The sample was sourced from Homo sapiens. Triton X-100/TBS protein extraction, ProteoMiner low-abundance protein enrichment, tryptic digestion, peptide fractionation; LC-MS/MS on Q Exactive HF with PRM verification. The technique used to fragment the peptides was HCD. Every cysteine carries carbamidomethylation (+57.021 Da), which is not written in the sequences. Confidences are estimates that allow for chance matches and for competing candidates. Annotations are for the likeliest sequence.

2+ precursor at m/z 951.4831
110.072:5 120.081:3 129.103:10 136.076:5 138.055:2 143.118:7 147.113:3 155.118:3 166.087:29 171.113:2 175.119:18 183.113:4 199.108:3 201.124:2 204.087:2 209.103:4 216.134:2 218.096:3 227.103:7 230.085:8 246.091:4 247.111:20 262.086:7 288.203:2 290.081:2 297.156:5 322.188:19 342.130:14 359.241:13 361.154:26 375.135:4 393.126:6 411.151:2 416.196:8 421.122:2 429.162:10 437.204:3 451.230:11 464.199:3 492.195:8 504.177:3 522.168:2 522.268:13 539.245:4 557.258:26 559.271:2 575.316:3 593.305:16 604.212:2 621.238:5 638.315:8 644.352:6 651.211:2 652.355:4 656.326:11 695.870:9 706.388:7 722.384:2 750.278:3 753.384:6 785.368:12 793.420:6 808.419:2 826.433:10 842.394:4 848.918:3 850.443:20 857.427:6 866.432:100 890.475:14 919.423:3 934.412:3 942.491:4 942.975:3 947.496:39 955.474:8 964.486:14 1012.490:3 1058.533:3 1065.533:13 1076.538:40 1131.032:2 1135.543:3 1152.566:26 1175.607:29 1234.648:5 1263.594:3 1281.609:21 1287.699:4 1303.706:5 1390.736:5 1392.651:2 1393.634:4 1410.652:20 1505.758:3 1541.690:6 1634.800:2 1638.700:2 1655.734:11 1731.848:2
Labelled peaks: y1 +R = 175.12, y2 +I = 288.20, y3 +A = 359.24, y5 +TD = 575.32, y6 +F = 722.38, y7 +A = 793.42, y8 +P = 890.48, y9 +G = 947.50, y10 +E = 1076.54, y11 +V = 1175.61, y12 +K = 1303.71, y12++ = 652.36, y13 +S = 1390.74, y13++ = 695.87, y14 +D = 1505.76, y14++ = 753.38, y15 +E = 1634.80, y16 +P = 1731.85, y16++ = 866.43, b2 +GI = 171.11, b8 = 826.43, b9 +E = 955.47, b10 +G = 1012.49, y10-H2O = 1058.53, y16-H2O++ = 857.43, b8-H2O = 808.42, a2 = 143.12, prec-NH3++ = 942.98, PED internal = 342.13, PEDS internal = 429.16, PEDSK internal = 557.26, PEDSKV internal = 656.33, imm(F) = 120.08
Plausible peptides:
1. GIPEDSKVEGPAFTDAIR (0.99)
Calculated mass: 1900.9531 Da
Precursor mass error: -0.7 ppm
Matched intensity: 46%
Protein: Protein Niban 2 (NIBAN2, Q96TA1)
Species: Homo sapiens
Order not fixed by the main ion series: G1-I2, T14-D15